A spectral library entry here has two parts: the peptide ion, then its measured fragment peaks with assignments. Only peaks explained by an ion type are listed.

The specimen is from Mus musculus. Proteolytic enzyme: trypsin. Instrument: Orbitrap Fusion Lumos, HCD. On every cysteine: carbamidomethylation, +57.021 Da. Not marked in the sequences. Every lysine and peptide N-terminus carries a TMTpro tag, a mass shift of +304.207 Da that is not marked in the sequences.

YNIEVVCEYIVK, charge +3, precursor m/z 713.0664
102.055:11 (imm. E),
136.076:19 (imm. Y),
260.107:6 (internal-VC),
290.081:25 (internal-CE),
305.214:8 (tag ion),
389.150:8 (internal-VCE),
451.320:71 (y1),
453.144:11 (internal-CEY),
468.278:8 (b1),
550.389:88 (y2),
582.321:29 (b2),
663.473:28 (y3),
695.405:33 (b3),
824.448:100 (b4),
826.536:13 (y4),
923.516:70 (b5),
1022.586:37 (b6),
1311.661:7 (b8)
Est. probability: 99%

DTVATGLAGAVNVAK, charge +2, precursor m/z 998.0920
305.213:34 (tag ion),
420.243:88 (b1),
451.321:91 (y1),
521.290:49 (b2),
522.359:100 (y2),
592.362:41 (a3),
620.359:75 (b3),
621.423:30 (y3),
691.397:82 (b4),
735.471:93 (y4),
792.438:22 (b5),
834.534:21 (y5),
849.465:90 (b6),
962.540:80 (b7),
1090.607:35 (b9),
1161.643:54 (b10),
1203.734:35 (y10),
1260.708:27 (b11),
1304.781:23 (y11),
1374.764:43 (b12),
1473.821:37 (b13)
Est. probability: 99%

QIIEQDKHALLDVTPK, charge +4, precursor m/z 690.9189
110.071:18 (imm. H),
201.123:7 (internal-VT),
229.118:12 (internal-LD),
274.690:23 (y2^2),
433.274:9 (b1),
451.320:31 (y1),
534.316:50 (b8^3),
546.358:13 (b2),
548.374:100 (y2),
557.995:54 (b9^3),
595.690:38 (b10^3),
633.385:12 (b11^3),
649.421:20 (y3),
659.442:10 (b3),
671.727:71 (b12^3),
732.439:50 (b7^2),
748.491:8 (y4),
800.971:9 (b8^2),
863.520:14 (y5),
976.603:7 (y6),
1007.088:10 (b12^2),
1031.573:10 (b6)
Est. probability: 99%

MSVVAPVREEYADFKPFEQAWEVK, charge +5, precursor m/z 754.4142
120.081:10 (imm. F),
159.092:44 (imm. W),
217.134:16 (internal-PF-28),
245.129:9 (internal-PF),
305.214:15 (tag ion),
374.172:15 (internal-PFE),
436.255:7 (b1),
451.320:85 (y1),
502.229:11 (internal-PFEQ),
550.389:54 (y2),
573.267:6 (internal-PFEQA),
622.356:11 (b3),
661.421:10 (y3-18),
679.432:35 (y3),
701.889:7 (b10^2),
721.425:5 (b4),
777.761:100 (b15^3),
792.466:8 (b5),
859.139:6 (b17^3),
859.468:11 (b17^3 M+1),
865.512:13 (y4),
876.451:18 (b13^2),
902.148:13 (b18^3),
944.835:18 (b19^3),
949.988:5 (b14^2),
968.511:10 (b20^3)
Est. probability: 99%